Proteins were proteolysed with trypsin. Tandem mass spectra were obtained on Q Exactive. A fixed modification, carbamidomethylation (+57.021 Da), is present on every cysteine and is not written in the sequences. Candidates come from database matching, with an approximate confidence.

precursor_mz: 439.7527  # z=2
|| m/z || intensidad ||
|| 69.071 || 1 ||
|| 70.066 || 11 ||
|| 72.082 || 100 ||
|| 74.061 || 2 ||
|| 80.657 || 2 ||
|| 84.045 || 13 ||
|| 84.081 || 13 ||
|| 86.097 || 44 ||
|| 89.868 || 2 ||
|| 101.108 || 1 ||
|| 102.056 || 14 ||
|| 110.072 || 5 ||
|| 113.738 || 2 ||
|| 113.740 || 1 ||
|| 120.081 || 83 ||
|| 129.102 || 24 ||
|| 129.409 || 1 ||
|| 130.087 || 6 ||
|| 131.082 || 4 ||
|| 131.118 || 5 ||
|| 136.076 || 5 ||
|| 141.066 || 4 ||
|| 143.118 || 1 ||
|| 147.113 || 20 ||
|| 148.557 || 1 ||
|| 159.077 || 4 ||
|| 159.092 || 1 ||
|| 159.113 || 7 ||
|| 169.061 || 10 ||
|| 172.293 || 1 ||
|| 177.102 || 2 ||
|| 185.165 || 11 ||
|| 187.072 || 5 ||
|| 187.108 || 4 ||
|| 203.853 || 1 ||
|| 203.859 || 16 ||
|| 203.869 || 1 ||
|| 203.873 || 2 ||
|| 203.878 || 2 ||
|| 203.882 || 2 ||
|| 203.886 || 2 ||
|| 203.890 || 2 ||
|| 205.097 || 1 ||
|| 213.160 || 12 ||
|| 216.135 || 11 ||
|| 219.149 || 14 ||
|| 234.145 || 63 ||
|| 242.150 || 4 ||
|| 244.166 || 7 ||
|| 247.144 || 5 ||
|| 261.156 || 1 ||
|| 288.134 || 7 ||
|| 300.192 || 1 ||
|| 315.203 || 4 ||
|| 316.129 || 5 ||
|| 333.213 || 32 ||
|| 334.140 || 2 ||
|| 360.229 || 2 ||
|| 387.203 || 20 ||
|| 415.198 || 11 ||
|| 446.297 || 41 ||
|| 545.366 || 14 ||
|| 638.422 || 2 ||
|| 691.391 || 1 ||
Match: EGFVIVSK
Confidence in the match: 0.99
PTMs: none
Calculated mass: 877.4909 Da
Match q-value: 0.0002
Observed mass: 877.491 Da
Fragment assignments:
V immonium	72.082
E-H2O immonium	84.045
K-NH3 immonium	84.081
L/I immonium	86.097
K immonium	101.108
a1	102.056
F immonium	120.081
y1-H2O	129.102
y1-NH3	130.087
y1	147.113
a2	159.077
internal-VS-CO	159.113
b2-H2O	169.061
internal-GF-CO	177.102
internal-VI-CO	185.165
b2	187.072
internal-VS	187.108
internal-GF	205.097
internal-VI	213.160
y2-H2O	216.135
internal-FV-CO	219.149
y2	234.145
internal-FV	247.144
internal-IVS	300.192
y3-H2O	315.203
b3-H2O	316.129
y3	333.213
b3	334.140
internal-FVI	360.229
b4-H2O	415.198
y4	446.297
y5	545.366